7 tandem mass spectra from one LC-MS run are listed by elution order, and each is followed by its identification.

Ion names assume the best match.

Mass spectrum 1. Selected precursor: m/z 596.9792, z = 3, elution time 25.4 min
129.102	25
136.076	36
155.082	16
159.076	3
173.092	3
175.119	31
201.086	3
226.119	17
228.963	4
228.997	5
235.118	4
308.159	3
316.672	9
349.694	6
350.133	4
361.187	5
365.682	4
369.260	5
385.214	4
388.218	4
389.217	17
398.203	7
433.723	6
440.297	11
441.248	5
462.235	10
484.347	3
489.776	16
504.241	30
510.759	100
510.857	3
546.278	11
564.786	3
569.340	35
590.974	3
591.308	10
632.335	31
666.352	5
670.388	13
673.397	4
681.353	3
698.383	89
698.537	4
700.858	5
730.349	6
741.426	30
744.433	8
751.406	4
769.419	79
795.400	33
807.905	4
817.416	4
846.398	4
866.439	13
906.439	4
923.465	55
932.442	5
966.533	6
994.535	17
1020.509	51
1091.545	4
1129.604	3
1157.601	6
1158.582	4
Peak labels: 136.076 = imm. Y | 155.082 = internal PG | 173.092 = internal AE-CO | 175.119 = y1 | 201.086 = internal AE | 226.119 = internal APG | 308.159 = y5-NH3^2 | 316.672 = y5^2 | 349.694 = b6^2 | 369.260 = b3 | 385.214 = b7^2 | 389.217 = y3 | 398.203 = y6^2 | 433.723 = y7^2 | 440.297 = b4 | 462.235 = y8^2 | 504.241 = y4 | 510.759 = y9^2 | 546.278 = y10^2 | 569.340 = b5 | 590.974 = prec-H2O^3 | 591.308 = prec-NH3^3 | 632.335 = y5 | 670.388 = a6 | 681.353 = b6-NH3 | 698.383 = b6 | 700.858 = b13^2 | 741.426 = a7 | 751.406 = b7-H2O | 769.419 = b7 | 795.400 = y6 | 807.905 = b15^2 | 866.439 = y7 | 906.439 = y8-NH3 | 923.465 = y8 | 966.533 = a10 | 994.535 = b10 | 1020.509 = y9 | 1091.545 = y10 | 1129.604 = a11 | 1157.601 = b11
Ranking:
1. RVIAEEAPGAYKDVDR | firm, 99%
Modified residues: none
Error: -0.5 ppm
Neutral mass: 1787.916 Da

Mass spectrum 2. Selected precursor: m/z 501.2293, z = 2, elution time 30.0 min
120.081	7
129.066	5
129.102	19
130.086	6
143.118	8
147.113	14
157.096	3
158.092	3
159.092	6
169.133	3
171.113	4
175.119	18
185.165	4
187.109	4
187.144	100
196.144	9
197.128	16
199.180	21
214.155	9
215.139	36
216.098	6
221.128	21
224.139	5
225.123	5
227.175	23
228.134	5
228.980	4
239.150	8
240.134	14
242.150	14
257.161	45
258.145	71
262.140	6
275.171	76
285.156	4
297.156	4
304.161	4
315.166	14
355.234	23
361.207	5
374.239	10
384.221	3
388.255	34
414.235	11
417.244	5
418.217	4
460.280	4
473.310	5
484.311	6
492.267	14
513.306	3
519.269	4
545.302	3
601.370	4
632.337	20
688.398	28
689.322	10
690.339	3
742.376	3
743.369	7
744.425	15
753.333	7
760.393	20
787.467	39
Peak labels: 120.081 = imm. F | 158.092 = y1-NH3 | 159.092 = imm. W | 175.119 = y1 | 221.128 = a2 | 418.217 = y3 | 519.269 = y4 | 753.333 = y6
Ranking:
1. TFSM(+15.99)TGWR | good, 90%
Modified residues: oxidation on M4
Error: +0.4 ppm
Neutral mass: 1000.444 Da
Probable co-eluting peptide: TLVSQVVQK [z=2] - 147.113 = y1 | 215.139 = b2 | 275.171 = y2 | 374.239 = y3 | 473.310 = y4 | 601.370 = y5 | 688.398 = y6 | 787.467 = y7

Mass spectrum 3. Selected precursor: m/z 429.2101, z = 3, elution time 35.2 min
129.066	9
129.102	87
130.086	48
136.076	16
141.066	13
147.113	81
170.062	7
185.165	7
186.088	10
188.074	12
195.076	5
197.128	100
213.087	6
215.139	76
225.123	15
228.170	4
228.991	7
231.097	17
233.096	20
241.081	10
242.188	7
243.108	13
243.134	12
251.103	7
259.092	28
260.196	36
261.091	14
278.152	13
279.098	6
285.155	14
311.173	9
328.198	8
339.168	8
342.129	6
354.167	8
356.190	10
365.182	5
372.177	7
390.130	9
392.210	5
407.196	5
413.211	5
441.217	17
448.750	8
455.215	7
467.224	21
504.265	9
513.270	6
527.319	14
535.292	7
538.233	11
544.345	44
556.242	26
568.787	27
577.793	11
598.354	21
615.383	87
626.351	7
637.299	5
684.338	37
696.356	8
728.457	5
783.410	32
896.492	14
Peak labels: 129.102 = y1-H2O | 130.086 = y1-NH3 | 136.076 = imm. Y | 147.113 = y1 | 233.096 = a2 | 261.091 = b2 | 278.152 = y2 | 354.167 = internal EEI-H2O | 372.177 = internal EEI | 390.130 = b3 | 392.210 = y6^2 | 407.196 = internal KDY | 441.217 = y3 | 448.750 = y7^2 | 504.265 = y8-H2O^2 | 513.270 = y8^2 | 538.233 = y4-H2O | 556.242 = y4 | 568.787 = y9-H2O^2 | 577.793 = y9^2 | 684.338 = y5 | 783.410 = y6 | 896.492 = y7
Ranking:
1. MEEIVKDYMK | firm, 99%
Modified residues: none
Error: -0.7 ppm
Neutral mass: 1284.608 Da

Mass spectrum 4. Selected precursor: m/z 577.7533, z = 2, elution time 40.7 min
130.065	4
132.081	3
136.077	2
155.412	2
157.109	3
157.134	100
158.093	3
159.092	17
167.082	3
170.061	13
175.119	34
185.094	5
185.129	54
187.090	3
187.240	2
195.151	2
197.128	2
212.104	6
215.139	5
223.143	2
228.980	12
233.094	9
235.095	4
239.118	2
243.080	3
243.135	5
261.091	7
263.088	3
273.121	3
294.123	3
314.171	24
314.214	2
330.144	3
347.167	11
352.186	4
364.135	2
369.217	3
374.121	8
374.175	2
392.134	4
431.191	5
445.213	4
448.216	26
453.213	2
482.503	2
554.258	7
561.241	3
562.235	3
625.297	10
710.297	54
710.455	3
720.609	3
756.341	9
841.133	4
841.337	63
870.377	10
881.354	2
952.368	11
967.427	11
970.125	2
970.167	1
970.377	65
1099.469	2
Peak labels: 157.109 = y1-H2O | 157.134 = a2 | 158.093 = y1-NH3 | 175.119 = y1 | 185.129 = b2 | 215.139 = internal LE-CO | 233.094 = internal MT | 235.095 = internal MM-CO | 243.080 = internal EM-H2O | 243.135 = internal LE | 261.091 = internal EM | 263.088 = internal MM | 273.121 = y2-NH3 | 314.171 = b3 | 330.144 = y3-NH3 | 347.167 = y3 | 364.135 = internal MMT | 374.121 = internal EMM-H2O | 374.175 = internal LEM | 392.134 = internal EMM | 431.191 = y4-NH3 | 445.213 = b4 | 448.216 = y4 | 561.241 = y5-H2O | 562.235 = y5-NH3 | 710.297 = y6 | 841.337 = y7 | 952.368 = y8-H2O | 970.377 = y8
Ranking:
1. ALEMMMTGDR | firm, 99%
Modified residues: none
Error: -0.8 ppm
Neutral mass: 1153.492 Da

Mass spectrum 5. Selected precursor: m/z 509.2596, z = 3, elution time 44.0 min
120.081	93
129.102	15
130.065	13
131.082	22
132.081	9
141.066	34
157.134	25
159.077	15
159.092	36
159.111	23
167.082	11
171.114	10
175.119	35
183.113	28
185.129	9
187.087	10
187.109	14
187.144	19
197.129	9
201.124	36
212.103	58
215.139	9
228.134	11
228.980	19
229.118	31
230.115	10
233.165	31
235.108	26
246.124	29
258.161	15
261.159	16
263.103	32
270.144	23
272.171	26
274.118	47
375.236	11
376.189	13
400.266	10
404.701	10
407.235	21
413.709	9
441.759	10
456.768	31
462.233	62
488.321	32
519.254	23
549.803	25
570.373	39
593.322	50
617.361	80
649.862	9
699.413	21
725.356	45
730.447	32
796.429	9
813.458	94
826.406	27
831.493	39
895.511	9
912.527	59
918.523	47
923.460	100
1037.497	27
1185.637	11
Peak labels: 120.081 = imm. F | 175.119 = y1 | 201.124 = a2 | 229.118 = b2 | 376.189 = b3 | 404.701 = y7-H2O^2 | 413.709 = y7^2 | 462.233 = y8^2 | 519.254 = y9^2 | 725.356 = y6 | 826.406 = y7 | 923.460 = y8 | 1037.497 = y9
Ranking:
1. LDFLNPTGSYKDR | firm, 99%
Modified residues: none
Error: -0.2 ppm
Neutral mass: 1524.757 Da
Probable co-eluting peptide: GTALSWVNEGLKPR [z=3] - 159.077 = b2 | 230.115 = b3 | 272.171 = y2 | 400.266 = y3 | 570.373 = y5 | 699.413 = y6 | 813.458 = y7 | 912.527 = y8 | 1185.637 = y10

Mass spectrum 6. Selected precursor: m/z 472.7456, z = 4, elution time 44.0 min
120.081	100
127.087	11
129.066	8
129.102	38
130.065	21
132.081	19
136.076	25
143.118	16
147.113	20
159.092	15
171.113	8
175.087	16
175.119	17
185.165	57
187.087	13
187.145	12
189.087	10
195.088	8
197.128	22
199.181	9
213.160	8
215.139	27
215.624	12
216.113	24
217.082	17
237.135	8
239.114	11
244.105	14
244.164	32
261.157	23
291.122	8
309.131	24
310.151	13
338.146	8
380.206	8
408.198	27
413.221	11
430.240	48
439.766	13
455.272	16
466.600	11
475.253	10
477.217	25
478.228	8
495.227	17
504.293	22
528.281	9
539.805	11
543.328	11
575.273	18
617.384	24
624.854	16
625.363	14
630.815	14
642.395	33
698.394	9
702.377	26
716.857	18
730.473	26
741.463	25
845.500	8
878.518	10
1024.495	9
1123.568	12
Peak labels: 129.102 = y1-H2O | 136.076 = imm. Y | 147.113 = y1 | 159.092 = imm. W | 185.165 = a2 | 213.160 = b2 | 261.157 = y2 | 630.815 = y10^2 | 716.857 = y12^2 | 1024.495 = y8 | 1123.568 = y9
Ranking:
1. VIGWTAHVDEYLKDNK | good, 90%
Modified residues: none
Error: +0.3 ppm
Neutral mass: 1886.953 Da
Probable co-eluting peptide: HGNVSFGIAEHVVIPGTR [z=4] - 175.119 = y1 | 195.088 = b2 | 309.131 = b3 | 408.198 = b4 | 430.240 = y4 | 543.328 = y5 | 642.395 = y6 | 741.463 = y7 | 878.518 = y8

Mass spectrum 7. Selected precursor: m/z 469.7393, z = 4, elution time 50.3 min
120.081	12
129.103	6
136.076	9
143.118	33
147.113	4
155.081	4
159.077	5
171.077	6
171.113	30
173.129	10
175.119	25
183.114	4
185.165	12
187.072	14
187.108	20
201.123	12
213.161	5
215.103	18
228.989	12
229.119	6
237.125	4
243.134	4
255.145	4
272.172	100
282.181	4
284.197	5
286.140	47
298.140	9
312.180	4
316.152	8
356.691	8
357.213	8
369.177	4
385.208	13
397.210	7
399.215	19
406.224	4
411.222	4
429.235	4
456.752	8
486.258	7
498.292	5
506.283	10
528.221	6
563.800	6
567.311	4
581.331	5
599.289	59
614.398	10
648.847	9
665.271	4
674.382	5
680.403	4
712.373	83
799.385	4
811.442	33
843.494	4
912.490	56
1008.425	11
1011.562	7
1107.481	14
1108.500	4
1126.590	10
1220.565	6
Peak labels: 120.081 = imm. F | 175.119 = y1 | 187.108 = a2 | 215.103 = b2 | 255.145 = y2-NH3 | 272.172 = y2 | 286.140 = b3 | 357.213 = a4 | 385.208 = b4 | 498.292 = b5 | 799.385 = y7
Ranking:
1. VDAVIVDEVHHAFGDPR | good, 90%
Modified residues: none
Error: +0.3 ppm
Neutral mass: 1874.928 Da
Probable co-eluting peptide: LGLDVTVLEASHR [z=3] - 171.113 = b2 | 284.197 = b3 | 312.180 = y2 | 599.289 = y5 | 712.373 = y6 | 811.442 = y7 | 912.490 = y8 | 1011.562 = y9 | 1126.590 = y10

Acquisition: Proteolysis was carried out with trypsin. Peptides were fragmented with HCD and the spectra were recorded on Orbitrap Exploris 480.